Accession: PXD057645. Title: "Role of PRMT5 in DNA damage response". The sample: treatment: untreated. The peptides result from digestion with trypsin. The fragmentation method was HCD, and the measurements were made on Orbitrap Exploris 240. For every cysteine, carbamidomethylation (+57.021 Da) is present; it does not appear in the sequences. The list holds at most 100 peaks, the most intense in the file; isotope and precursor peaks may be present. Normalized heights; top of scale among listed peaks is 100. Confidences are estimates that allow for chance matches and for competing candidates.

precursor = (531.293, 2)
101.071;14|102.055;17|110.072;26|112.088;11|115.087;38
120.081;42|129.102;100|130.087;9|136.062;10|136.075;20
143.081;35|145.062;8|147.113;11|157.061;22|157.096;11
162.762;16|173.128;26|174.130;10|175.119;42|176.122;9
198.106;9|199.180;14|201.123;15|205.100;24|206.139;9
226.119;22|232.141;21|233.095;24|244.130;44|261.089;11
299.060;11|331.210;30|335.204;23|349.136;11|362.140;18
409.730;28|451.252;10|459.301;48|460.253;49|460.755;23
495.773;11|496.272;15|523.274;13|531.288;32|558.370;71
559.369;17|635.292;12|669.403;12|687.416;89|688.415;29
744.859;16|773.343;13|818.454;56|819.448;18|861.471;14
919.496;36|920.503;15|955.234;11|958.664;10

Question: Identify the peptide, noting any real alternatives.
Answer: AATMEVKVGR [0.99]

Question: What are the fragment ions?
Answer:
internal VG-CO	129.102
y6	687.416
y5	558.370
y7	818.454
y8++	460.253
y4	459.301
b3	244.130
y1	175.119
a2	115.087
y8	919.496
b2	143.081
prec++	531.288
y3	331.210
y6 M+1	688.415
y7++	409.730
internal TM	233.095
internal TM-CO	205.100
y6-H2O++	335.204
y8++ M+1	460.755
b3-H2O	226.119
y2	232.141
internal TME	362.140
y5 M+1	559.369
imm(E)	102.055
y8 M+1	920.503
y6-H2O	669.403
imm(R-NH3)	112.088
y9++	495.773
internal VG	157.096
internal ME	261.089
y8-H2O++	451.252
y1 M+1	176.122

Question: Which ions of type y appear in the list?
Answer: y1, y2, y3, y4, y5, y6, y7, y8 and y9.

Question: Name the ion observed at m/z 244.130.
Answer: mz=244.130; ion=b3; description=the first 3 residues (AAT), charge 1+

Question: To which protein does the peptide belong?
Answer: Epiplakin (EPPK1, P58107), residues 2519 to 2528.

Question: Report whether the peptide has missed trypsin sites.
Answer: No cut occurred after K7, so the count is 1.